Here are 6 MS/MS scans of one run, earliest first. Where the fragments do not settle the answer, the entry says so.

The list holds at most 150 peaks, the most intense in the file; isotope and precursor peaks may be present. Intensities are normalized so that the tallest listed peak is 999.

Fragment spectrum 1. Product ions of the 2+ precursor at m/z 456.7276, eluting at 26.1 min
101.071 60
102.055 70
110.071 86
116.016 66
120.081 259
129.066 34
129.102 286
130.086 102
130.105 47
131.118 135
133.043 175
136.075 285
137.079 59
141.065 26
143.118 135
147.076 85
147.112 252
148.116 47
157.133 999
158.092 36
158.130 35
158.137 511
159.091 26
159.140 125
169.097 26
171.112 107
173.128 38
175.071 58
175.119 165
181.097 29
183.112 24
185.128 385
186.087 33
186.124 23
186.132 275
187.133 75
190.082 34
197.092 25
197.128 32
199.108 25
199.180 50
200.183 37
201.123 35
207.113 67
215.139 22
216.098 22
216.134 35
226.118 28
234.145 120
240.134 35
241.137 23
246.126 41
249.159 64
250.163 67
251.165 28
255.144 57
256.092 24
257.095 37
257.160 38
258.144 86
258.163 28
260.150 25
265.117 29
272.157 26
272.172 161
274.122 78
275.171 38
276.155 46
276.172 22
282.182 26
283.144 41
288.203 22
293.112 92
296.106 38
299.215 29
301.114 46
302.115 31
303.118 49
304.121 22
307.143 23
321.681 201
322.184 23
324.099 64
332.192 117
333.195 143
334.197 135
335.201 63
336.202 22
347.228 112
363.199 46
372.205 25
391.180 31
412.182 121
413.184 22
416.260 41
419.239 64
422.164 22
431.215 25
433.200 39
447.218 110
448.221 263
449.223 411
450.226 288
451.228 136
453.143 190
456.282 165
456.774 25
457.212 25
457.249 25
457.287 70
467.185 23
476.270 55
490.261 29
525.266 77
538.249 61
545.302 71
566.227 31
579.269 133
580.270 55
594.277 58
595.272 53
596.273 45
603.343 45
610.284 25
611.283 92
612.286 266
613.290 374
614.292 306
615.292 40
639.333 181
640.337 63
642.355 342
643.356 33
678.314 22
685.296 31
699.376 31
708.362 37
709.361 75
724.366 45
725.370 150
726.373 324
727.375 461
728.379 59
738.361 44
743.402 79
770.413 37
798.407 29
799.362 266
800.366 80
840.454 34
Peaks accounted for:
147.112  y1
234.145  y2
347.228  y3
476.270  y4
639.333  y5
799.362  y6
274.122  b2
566.227  b4
129.102  y1-H2O
130.086  y1-NH3
216.134  y2-H2O
391.180  y6-H2O++
246.126  a2
102.055  imm. E
133.043  imm. C(cam)
136.075  imm. Y
130.105  y1-H2O iso1
137.079  imm. Y iso1
148.116  y1 iso1
640.337  y5 iso1
800.366  y6 iso1
Putative peptide: IC[Carbamidomethyl]YEISK (99%)
Mods: carbamidomethylation on C2
Calculated mass: 911.4423 Da
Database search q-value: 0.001
Residues the ladder does not order: none

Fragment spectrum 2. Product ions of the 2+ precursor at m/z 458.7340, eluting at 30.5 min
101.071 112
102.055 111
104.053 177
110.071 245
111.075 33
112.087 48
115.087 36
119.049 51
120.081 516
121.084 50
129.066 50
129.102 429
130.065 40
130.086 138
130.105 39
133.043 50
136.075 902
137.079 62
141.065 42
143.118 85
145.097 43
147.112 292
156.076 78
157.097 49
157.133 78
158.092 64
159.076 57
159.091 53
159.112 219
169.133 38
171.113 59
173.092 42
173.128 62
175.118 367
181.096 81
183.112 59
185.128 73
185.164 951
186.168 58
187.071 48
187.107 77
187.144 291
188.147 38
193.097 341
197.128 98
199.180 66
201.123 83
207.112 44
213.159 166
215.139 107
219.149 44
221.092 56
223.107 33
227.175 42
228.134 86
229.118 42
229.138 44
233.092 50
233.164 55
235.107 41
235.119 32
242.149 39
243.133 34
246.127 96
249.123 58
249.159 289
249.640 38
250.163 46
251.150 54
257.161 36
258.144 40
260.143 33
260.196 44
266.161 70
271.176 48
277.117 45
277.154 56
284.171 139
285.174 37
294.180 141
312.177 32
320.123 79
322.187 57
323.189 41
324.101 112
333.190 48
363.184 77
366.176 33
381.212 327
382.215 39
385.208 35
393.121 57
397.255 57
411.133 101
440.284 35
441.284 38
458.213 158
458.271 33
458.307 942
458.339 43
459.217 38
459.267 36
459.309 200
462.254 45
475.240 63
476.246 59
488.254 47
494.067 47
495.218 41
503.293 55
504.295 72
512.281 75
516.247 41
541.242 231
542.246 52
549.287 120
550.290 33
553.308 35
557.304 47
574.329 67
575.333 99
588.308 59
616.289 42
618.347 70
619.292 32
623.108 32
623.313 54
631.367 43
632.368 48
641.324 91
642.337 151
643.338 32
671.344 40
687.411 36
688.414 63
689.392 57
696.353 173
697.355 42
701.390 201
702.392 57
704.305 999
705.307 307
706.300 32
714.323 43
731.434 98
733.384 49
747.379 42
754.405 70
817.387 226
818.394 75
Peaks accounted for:
147.112  y1
294.180  y2
381.212  y3
541.242  y4
704.305  y5
817.387  y6
213.159  b2
129.102  y1-H2O
130.086  y1-NH3
277.154  y2-NH3
185.164  a2
393.121  int(YC[Carbamidomethyl]S-H2O)
411.133  int(YC[Carbamidomethyl]S)
120.081  imm. F
133.043  imm. C(cam)
136.075  imm. Y
121.084  imm. F iso1
130.105  y1-H2O iso1
137.079  imm. Y iso1
186.168  a2 iso1
382.215  y3 iso1
542.246  y4 iso1
705.307  y5 iso1
818.394  y6 iso1
Putative peptide: VIYC[Carbamidomethyl]SFK (99%)
Mods: carbamidomethylation on C4
Calculated mass: 915.4524 Da
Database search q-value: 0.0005
Residues the ladder does not order: none
Likely co-fragmented peptide: GAVLAAVASR, charge 2, m/z 457.78; its peaks: b2 129.066, y1 175.118, b3 228.134, y5 503.293, y6 574.329, y7 687.411

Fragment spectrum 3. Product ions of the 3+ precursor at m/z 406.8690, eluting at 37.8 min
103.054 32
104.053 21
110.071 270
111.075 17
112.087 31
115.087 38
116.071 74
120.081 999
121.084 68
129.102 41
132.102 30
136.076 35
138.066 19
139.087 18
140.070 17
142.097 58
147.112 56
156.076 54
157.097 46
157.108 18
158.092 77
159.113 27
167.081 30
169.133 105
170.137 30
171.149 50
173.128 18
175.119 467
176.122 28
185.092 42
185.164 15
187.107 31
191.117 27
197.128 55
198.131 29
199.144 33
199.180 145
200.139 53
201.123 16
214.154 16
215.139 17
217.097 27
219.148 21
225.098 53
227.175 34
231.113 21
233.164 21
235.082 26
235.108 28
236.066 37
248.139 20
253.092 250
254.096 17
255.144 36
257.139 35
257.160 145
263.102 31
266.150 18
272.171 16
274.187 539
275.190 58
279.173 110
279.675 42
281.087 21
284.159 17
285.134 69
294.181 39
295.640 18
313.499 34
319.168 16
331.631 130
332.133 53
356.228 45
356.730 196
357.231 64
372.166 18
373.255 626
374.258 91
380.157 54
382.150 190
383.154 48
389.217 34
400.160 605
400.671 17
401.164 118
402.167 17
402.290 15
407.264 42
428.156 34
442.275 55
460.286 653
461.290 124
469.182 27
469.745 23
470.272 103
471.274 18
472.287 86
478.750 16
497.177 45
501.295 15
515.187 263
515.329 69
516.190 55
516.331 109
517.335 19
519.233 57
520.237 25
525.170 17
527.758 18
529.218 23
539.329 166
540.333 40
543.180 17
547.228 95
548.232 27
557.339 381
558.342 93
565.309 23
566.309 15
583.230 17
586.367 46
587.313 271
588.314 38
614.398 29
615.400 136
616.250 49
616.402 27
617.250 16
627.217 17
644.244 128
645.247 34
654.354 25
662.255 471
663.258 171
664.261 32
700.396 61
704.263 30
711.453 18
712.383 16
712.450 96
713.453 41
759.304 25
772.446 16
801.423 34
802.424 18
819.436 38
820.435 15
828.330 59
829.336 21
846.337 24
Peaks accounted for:
175.119  y1
547.228  y4
662.255  y5
331.631  y5++
557.339  b5
279.173  b5++
157.108  y1-H2O
158.092  y1-NH3
529.218  y4-H2O
644.244  y5-H2O
539.329  b5-H2O
654.354  b6-H2O
112.087  imm. R-NH3
176.122  y1 iso1
279.675  b5++ iso1
332.133  y5++ iso1
540.333  b5-H2O iso1
548.232  y4 iso1
558.342  b5 iso1
645.247  y5-H2O iso1
663.258  y5 iso1
664.261  y5 iso2
Putative peptide: RTLVSDPDC[Carbamidomethyl]R (75%)

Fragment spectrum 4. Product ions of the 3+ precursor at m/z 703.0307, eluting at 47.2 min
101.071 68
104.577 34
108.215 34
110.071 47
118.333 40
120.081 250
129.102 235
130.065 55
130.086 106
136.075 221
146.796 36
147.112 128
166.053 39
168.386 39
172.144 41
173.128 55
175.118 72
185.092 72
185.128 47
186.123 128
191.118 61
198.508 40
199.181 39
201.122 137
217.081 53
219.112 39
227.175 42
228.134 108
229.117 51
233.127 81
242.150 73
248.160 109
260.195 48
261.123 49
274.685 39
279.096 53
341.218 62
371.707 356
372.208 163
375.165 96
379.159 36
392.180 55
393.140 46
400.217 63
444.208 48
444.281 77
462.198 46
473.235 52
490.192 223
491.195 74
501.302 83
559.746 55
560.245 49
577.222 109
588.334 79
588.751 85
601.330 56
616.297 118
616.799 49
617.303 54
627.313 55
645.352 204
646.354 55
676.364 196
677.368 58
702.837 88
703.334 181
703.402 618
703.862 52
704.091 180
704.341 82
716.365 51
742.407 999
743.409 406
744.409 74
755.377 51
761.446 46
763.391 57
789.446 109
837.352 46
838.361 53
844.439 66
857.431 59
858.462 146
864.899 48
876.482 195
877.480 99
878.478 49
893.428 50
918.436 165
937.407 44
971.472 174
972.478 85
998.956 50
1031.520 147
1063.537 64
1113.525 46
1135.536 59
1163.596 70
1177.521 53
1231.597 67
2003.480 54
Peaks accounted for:
147.112  y1
248.160  y2
444.281  y4
501.302  y5
588.334  y6
645.352  y7
742.407  y8
371.707  y8++
857.431  y9
971.472  y10
1231.597  y12
616.297  y12++
716.365  y14++
186.123  b2
400.217  b4
676.364  b6
789.446  b7
876.482  b8
129.102  y1-H2O
130.086  y1-NH3
242.150  y5-H2O++
858.462  b8-H2O
173.128  int(LS-CO)
185.092  int(SP)
199.181  int(IL-CO)
201.122  int(LS)
227.175  int(IL)
233.127  int(PY-CO)
261.123  int(PY)
279.096  int(DY)
375.165  int(PYN)
392.180  int(DYI)
393.140  int(YND)
462.198  int(SPYN)
490.192  int(PYND)
136.075  imm. Y
372.208  y8++ iso1
491.195  int(PYND) iso1
616.799  y12++ iso1
617.303  y12++ iso2
646.354  y7 iso1
677.368  b6 iso1
743.409  y8 iso1
744.409  y8 iso2
877.480  b8 iso1
878.478  b8 iso2
972.478  y10 iso1
Putative peptide: GKVDYILSPYNDPGSGPVTK (99%)
Mods: none
Calculated mass: 2106.0633 Da
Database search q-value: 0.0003
Residues the ladder does not order: G1-K2, V3-D4, Y5-I6, P9-Y10, P17-V18

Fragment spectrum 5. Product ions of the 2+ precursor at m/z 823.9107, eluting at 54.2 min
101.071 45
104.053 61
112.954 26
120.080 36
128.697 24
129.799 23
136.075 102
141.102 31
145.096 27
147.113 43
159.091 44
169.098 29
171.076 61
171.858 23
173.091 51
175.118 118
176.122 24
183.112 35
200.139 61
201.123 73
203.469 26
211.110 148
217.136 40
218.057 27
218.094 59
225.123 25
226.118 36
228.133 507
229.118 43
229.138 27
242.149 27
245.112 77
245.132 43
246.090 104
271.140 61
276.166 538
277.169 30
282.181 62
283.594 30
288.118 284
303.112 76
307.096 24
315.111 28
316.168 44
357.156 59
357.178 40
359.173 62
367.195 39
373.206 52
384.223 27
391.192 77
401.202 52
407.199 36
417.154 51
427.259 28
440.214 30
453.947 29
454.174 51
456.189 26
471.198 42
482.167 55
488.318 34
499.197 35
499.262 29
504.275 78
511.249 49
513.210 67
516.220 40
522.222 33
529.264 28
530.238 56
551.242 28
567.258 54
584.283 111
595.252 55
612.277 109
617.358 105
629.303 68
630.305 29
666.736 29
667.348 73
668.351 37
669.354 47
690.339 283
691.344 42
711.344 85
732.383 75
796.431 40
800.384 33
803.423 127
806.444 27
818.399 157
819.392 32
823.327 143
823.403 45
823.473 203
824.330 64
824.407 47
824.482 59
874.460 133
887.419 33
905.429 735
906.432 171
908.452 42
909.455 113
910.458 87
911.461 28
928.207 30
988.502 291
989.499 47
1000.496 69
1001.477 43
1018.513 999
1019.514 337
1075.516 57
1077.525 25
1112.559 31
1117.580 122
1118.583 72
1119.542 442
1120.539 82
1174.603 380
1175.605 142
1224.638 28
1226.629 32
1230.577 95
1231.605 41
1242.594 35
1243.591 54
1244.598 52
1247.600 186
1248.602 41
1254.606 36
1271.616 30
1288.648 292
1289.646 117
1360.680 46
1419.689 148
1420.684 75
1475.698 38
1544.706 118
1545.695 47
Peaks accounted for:
175.118  y1
276.166  y2
391.192  y3
504.275  y4
690.339  y6
818.399  y7
905.429  y8
1018.513  y9
1117.580  y10
1174.603  y11
1288.648  y12
1419.689  y13
228.133  b2
359.173  b3
530.238  b5
629.303  b6
800.384  y7-H2O
887.419  y8-H2O
1000.496  y9-H2O
1001.477  y9-NH3
1271.616  y12-NH3
211.110  b2-NH3
456.189  b4-NH3
513.210  b5-NH3
612.277  b6-NH3
200.139  a2
183.112  int(LS-H2O)
201.123  int(LS)
218.094  int(NM-CO)
229.118  int(LD)
246.090  int(NM)
271.140  int(NGV)
303.112  int(MNG)
384.223  int(NGVL)
417.154  int(NMNG)
101.071  imm. Q
104.053  imm. M
176.122  y1 iso1
229.138  b2 iso1
277.169  y2 iso1
630.305  b6 iso1
691.344  y6 iso1
906.432  y8 iso1
1019.514  y9 iso1
1118.583  y10 iso1
1175.605  y11 iso1
1289.646  y12 iso1
1420.684  y13 iso1
Putative peptide: INMNGVLSQGELDTR (99%)
Mods: none
Calculated mass: 1645.8094 Da
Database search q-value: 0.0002
Residues the ladder does not order: I1-N2, G10-E11
Likely co-fragmented peptide: TADLQMNAADESLLR, charge 2, m/z 824.40; its peaks: b2 173.091, b3 288.118, b4 401.202, y4 488.318, b5 529.264, y5 617.358, y6 732.383, y7 803.423, y8 874.460, y9 988.502, y10 1119.542, y11 1247.600, y12 1360.680

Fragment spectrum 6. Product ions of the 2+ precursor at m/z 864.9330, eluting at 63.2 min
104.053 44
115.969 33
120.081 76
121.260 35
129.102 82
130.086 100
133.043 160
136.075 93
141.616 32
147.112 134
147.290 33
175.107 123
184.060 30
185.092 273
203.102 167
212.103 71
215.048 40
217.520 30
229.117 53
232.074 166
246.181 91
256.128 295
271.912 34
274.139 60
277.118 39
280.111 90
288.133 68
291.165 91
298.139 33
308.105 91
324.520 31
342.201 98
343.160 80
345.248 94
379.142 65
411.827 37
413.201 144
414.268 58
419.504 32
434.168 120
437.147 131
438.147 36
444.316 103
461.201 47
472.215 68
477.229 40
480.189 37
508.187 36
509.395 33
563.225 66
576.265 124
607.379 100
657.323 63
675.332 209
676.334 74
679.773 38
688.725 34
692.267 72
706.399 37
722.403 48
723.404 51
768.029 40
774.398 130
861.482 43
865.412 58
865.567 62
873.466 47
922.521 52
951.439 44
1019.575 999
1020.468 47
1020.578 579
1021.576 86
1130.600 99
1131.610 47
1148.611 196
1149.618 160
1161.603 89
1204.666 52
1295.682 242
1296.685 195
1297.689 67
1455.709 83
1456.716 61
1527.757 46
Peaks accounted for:
147.112  y1
246.181  y2
345.248  y3
444.316  y4
607.379  y5
722.403  y6
922.521  y8
1019.575  y9
1148.611  y10
1295.682  y11
1455.709  y12
203.102  b2
274.139  b3
434.168  b4
129.102  y1-H2O
130.086  y1-NH3
1130.600  y10-H2O
185.092  b2-H2O
256.128  b3-H2O
563.225  b5-H2O
692.267  b6-H2O
175.107  a2
229.117  int(LD)
232.074  int(AC[Carbamidomethyl])
277.118  int(FE)
280.111  int(C[Carbamidomethyl]F-CO)
308.105  int(C[Carbamidomethyl]F)
379.142  int(AC[Carbamidomethyl]F)
413.201  int(PSLD)
437.147  int(C[Carbamidomethyl]FE)
461.201  int(FEPS)
477.229  int(DYVV)
480.189  int(TAC[Carbamidomethyl]F)
508.187  int(AC[Carbamidomethyl]FE)
576.265  int(PSLDY)
675.332  int(PSLDYV)
120.081  imm. F
133.043  imm. C(cam)
136.075  imm. Y
438.147  int(C[Carbamidomethyl]FE) iso1
676.334  int(PSLDYV) iso1
1020.578  y9 iso1
1021.576  y9 iso2
1131.610  y10-H2O iso1
1149.618  y10 iso1
1296.685  y11 iso1
1297.689  y11 iso2
1456.716  y12 iso1
Putative peptide: TTAC[Carbamidomethyl]FEPSLDYVVVK (99%)
Mods: carbamidomethylation on C4
Calculated mass: 1727.8440 Da
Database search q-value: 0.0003
Residues the ladder does not order: S8-L9

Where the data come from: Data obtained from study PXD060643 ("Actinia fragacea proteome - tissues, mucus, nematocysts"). Derived from Actinia fragacea. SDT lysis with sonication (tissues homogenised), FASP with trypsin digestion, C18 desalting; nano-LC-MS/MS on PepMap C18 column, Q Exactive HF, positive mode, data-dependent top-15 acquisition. Experimental condition: material: nematocysts; extract: SDT buffer protein extract, trypsin digest. Cleaved with trypsin. Instrument used: Q Exactive HF.